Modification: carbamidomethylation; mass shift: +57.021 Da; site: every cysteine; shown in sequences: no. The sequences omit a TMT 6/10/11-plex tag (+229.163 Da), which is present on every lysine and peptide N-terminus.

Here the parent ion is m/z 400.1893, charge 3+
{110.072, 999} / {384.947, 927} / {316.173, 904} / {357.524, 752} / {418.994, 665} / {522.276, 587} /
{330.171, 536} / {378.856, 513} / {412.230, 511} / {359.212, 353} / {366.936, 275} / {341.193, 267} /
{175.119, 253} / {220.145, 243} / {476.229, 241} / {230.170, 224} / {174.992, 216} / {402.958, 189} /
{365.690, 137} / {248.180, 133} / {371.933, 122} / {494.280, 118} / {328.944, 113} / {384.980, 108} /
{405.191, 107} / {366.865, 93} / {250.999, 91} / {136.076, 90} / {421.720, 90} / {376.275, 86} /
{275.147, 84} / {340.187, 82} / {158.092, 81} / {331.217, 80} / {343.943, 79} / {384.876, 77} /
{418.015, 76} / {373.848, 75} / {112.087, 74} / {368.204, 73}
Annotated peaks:
immonium H: 110.072
immonium R-NH3: 112.087
immonium Y: 136.076
y_1-NH3: 158.092
y_1: 175.119
whole tag: 230.170
b_3++: 330.171
a_1: 331.217
b_1: 359.212
b_4++: 365.690
precursor-CH4SO+++: 378.856
y_3-CH4SO: 405.191
y_4-CH4SO: 476.229
a_2: 494.280
b_2: 522.276
Interpretation: EYHAM[+15.9949]M[+15.9949]R [98%]
Mods: oxidation on M5 and oxidation on M6
Formula: C47[13C]4H80N13[15N]O15S2
Theoretical neutral mass: 1197.5474 Da
Mass error: -1.1 ppm
Explained intensity: 41%
Cleavages seen: 5 of 6
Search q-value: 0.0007
Protein match: C4-type zinc ribbon domain-containing protein (DQK91_07110, A0A6P1ZM74)
Measured neutral mass: 1197.546 Da
Order not fixed by the main ion series: none

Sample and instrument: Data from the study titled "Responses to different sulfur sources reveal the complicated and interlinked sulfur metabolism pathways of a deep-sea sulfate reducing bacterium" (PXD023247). Organism: Oceanidesulfovibrio marinus. Recorded for this sample: run type: fraction series; strain: CS1; material: cells. Protein digestion was performed with trypsin. The fragmentation method was HCD, and the measurements were made on Q Exactive Plus.